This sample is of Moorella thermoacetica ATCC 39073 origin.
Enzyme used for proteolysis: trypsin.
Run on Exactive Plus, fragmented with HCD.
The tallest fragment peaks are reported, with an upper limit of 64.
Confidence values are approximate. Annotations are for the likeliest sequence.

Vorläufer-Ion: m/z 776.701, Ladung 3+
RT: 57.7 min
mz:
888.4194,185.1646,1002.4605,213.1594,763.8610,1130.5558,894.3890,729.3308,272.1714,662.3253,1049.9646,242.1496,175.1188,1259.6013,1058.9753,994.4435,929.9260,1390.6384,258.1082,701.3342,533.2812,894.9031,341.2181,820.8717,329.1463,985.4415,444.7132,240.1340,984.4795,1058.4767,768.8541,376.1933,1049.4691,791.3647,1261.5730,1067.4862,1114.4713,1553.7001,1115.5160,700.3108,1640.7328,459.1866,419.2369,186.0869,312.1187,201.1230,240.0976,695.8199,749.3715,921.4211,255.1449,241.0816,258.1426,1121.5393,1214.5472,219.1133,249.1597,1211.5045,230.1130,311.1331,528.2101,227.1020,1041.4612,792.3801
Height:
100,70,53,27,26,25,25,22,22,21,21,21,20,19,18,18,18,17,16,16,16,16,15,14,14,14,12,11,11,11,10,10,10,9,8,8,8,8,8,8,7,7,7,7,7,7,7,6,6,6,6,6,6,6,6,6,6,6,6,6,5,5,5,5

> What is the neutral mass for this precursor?
Subtract 1.00728 from the m/z and multiply the result by 3: 2327.081 Da.

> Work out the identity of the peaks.
175.1188 = y1+ +R | 272.1714 = y2+ +P | 419.2369 = y3+ +F | 533.2812 = y4+ +N | 662.3253 = y5+ +E | 791.3647 = y6+ +E | 888.4194 = y7+ +P | 444.7132 = y7++ | 1002.4605 = y8+ +N | 1130.5558 = y9+ +K | 1259.6013 = y10+ +E | 1390.6384 = y11+ +M | 695.8199 = y11++ | 1553.7001 = y12+ +Y | 1640.7328 = y13+ +S | 820.8717 = y13++ | 929.9260 = y15++ +AF | 994.4435 = y16++ +E | 1058.4767 = y17++ +Q | 213.1594 = b2+ +VL | 341.2181 = b3+ +Q | 255.1449 = y2-NH3+ | 985.4415 = y8-NH3+ | 1049.4691 = y17-H2O++ | 1049.9646 = y17-NH3++ | 185.1646 = a2+ | 219.1133 = int. AF | 227.1020 = int. PE | 230.1130 = int. QE-CO | 240.0976 = int. QE-H2O | 240.1340 = int. EK-H2O | 242.1496 = int. LQ | 258.1082 = int. QE | 258.1426 = int. EK | 311.1331 = int. QEA-H2O | 329.1463 = int. QEA | 1058.9753 = y17++ M+1

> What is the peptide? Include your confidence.
- VLQEAFSYMEKNPEENFPR | 99%